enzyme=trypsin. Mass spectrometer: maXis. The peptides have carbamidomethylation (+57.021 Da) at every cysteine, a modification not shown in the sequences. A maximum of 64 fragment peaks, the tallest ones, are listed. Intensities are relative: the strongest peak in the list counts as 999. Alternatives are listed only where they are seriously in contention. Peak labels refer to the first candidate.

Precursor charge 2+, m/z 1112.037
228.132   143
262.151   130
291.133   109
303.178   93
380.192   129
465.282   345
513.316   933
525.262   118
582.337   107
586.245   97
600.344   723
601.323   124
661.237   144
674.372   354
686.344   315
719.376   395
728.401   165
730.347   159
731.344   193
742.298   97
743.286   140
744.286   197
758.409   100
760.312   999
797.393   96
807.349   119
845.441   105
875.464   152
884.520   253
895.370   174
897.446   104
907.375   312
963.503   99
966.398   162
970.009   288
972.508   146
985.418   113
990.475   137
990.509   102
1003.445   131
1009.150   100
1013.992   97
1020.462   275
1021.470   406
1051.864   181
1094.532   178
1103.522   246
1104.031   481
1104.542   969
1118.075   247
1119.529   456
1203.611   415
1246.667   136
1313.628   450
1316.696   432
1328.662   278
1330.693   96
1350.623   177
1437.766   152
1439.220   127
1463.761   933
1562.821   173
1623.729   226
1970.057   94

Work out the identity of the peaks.
303.18: y2; 513.32: y4; 600.34: y5; 728.40: y6; 875.46: y7; 990.51: y8; 1104.54: y9; 1203.61: y10; 1316.70: y11; 1463.76: y12; 1562.82: y13; 661.24: b6; 760.31: b7; 907.38: b8; 1020.46: b9; 1119.53: b10; 1623.73: b14; 582.34: y5-H2O; 742.30: b7-H2O; 743.29: b7-NH3; 1003.45: b9-NH3; 1103.52: p-NH3^2; 1104.03: p-NH3^2 isotope

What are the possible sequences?
SSEDQNVFIVNDFQSPLQR
Chance of being right: 0.99

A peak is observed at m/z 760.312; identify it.
You are looking at b7 at m/z 760.312, which corresponds to the first 7 residues (SSEDQNV), charge 1+.

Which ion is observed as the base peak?
m/z 760.312 is b7: the first 7 residues (SSEDQNV), charge 1+.

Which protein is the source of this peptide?
TBC1 domain family member 15 (At5g52580, F4KG91), residues 164 to 182; number of other genes with the same peptide: 3.